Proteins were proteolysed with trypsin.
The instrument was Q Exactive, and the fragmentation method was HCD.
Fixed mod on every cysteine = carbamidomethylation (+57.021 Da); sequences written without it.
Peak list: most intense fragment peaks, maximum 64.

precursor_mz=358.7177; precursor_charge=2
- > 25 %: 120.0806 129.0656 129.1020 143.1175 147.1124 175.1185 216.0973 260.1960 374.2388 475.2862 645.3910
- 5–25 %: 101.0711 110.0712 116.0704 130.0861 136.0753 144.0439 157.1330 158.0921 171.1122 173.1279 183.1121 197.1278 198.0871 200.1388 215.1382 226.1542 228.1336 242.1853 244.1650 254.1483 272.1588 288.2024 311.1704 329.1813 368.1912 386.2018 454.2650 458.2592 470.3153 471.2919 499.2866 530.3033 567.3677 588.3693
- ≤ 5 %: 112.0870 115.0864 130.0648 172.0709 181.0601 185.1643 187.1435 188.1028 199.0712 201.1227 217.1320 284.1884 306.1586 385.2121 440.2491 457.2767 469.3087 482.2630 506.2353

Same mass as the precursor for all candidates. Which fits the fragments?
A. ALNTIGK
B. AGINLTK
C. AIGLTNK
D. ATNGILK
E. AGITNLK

The answer is E. Matched b and y ion counts: 2 for A, 5 for B, 3 for C, 3 for D and 7 for E.

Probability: 99%
Explained peaks:
101.0711  a2
129.0656  b2
129.1020  y1-18
130.0861  y1-17
147.1124  y1
242.1853  y2-18
254.1483  GIT-18 internal
260.1960  y2
272.1588  GIT internal
311.1704  ITN-18 internal
329.1813  ITN internal
374.2388  y3
386.2018  GITN internal
457.2767  y4-18
458.2592  y4-17
475.2862  y4
588.3693  y5
645.3910  y6